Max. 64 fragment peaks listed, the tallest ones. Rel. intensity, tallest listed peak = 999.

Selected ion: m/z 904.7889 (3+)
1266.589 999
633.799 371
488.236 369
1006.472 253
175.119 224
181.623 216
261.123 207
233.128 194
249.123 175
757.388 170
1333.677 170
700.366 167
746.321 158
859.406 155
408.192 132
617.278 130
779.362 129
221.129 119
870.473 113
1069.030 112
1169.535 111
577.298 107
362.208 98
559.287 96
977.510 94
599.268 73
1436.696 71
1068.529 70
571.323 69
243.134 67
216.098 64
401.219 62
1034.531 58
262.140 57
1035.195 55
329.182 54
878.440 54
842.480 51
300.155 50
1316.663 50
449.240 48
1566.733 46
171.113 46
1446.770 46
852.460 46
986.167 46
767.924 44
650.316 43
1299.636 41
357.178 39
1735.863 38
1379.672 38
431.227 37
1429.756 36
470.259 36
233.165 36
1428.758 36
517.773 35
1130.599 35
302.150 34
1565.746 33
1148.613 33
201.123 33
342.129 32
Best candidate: TFLSQPGFVGLEGLPYFLEEPEDK
Confidence: near certain, 99%
Mods: none; Molecular formula: C128H186N26O39; Precursor mass error: +2.9 ppm; Cleavages seen: 18 of 23; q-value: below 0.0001; Order taken from the database: T1-F2, P6-F8, P21-E22, D23-K24
Labelled peaks: y(2) (262.140), y(4) (488.236), y(5) (617.278), y(6) (746.321), y(7) (859.406), y(8) (1006.472), y(9) (1169.535), y(10) (1266.589), y(10)++ (633.799), y(11) (1379.672), y(12) (1436.696), y(13) (1565.746), y(19)++ (1068.529), b(2) (249.123), b(3) (362.208), b(4) (449.240), b(5) (577.298), b(8) (878.440), b(9) (977.510), b(10) (1034.531), b(13) (1333.677), b(14) (1446.770), y(5)-H2O (599.268), b(4)-H2O (431.227), b(5)-H2O (559.287), b(11)-NH3 (1130.599), b(13)-NH3 (1316.663), b(14)-H2O (1428.758), a(2) (221.129), int. GL (171.113), int. LS (201.123), int. SQ (216.098), int. PY-CO (233.128), int. LE (243.134), int. PY (261.123), int. GLE (300.155), int. PGF (302.150), int. LSQ (329.182), int. PED (342.129), int. GLEG (357.178), int. PGFV (401.219), int. PYF (408.192), int. PGFVGL (571.323), int. PYFLE (650.316), int. PYFLEE (779.362), y(19)++ M+1 (1069.030), b(14)-H2O M+1 (1429.756)

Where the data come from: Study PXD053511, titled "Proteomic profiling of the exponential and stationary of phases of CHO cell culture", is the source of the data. Species: Cricetulus griseus. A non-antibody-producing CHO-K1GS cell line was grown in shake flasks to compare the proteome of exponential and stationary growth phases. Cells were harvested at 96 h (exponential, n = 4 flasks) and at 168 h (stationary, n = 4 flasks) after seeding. The sample: strain: CHO-K1GS (non-antibody producing); material: cell pellet; medium: CD FortiCHO with 4 mM L-glutamine; treatment: cycloheximide before harvest; dose: 100 µg/ml for 5 min; time: 96 h (exponential phase). Proteins were digested with trypsin. Precursors were fragmented using HCD; instrument: Orbitrap Eclipse.